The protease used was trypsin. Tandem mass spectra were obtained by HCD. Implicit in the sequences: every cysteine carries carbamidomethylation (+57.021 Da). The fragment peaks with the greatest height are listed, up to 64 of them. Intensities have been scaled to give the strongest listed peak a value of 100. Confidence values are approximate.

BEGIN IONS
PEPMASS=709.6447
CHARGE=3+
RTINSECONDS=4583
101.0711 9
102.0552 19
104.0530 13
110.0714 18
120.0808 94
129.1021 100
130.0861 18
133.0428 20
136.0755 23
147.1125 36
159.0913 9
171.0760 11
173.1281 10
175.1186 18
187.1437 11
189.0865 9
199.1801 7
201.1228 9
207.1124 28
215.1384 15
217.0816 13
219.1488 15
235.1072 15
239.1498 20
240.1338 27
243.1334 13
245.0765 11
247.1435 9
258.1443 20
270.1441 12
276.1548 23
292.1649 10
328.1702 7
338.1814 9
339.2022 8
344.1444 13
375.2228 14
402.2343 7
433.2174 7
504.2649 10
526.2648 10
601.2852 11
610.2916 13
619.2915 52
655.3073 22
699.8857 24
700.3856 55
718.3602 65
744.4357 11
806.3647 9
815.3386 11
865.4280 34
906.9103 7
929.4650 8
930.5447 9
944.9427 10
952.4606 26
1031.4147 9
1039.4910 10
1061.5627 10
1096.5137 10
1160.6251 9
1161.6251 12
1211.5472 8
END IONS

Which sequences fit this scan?
* KYSFECTDGSSFVDEVEK	secure, 99%

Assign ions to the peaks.
  147.1125 y1
  276.1548 y2
  375.2228 y3
  504.2649 y4
  619.2915 y5
  718.3602 y6
  865.4280 y7
  433.2174 y7^2+
  952.4606 y8
  1039.4910 y9
  1096.5137 y10
  1211.5472 y11
  292.1649 b2
  526.2648 b4
  655.3073 b5
  815.3386 b6
  1031.4147 b8
  129.1021 y1-18
  130.0861 y1-17
  258.1443 y2-18
  601.2852 y5-18
  189.0865 int. TD-28
  207.1124 int. SF-28
  217.0816 int. TD
  219.1488 int. FV-28
  235.1072 int. SF
  245.0765 int. DE
  247.1435 int. FV
  344.1444 int. VDE
  102.0552 Imm-E
  120.0808 Imm-F
  133.0428 Imm-C(cam)
  136.0755 Imm-Y

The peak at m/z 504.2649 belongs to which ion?
m/z 504.2649: y4, the last 4 residues (EVEK), charge 1+.

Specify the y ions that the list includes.
y1, y2, y3, y4, y5, y6, y7, y8, y9, y10 and y11.